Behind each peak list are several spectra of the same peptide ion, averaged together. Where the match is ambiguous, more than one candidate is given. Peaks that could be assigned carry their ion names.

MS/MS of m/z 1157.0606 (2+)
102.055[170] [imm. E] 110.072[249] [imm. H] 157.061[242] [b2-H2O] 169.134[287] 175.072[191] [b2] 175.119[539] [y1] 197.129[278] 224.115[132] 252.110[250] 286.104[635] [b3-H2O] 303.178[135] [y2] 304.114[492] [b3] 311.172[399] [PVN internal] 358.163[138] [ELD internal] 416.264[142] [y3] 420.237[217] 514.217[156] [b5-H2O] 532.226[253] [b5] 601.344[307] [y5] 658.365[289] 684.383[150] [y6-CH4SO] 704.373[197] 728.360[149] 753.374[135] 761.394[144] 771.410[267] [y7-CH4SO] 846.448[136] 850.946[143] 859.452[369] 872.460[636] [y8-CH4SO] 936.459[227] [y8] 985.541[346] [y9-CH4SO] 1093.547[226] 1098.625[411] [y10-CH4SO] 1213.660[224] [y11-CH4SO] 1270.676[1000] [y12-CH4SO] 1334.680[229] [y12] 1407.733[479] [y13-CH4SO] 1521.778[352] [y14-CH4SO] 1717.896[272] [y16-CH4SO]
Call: SSELDPVNHGDLITSM(ox)GQLQR (very high, 99%)
PTMs: oxidation on M16
Chemical formula: C95H157N29O36S
Explained intensity: 75%
From protein: Chemotaxis protein CheA (cheA, P07363)
Location: 292-312
Species: Escherichia coli

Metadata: This sample is of Escherichia coli origin. The fragments were produced by HCD.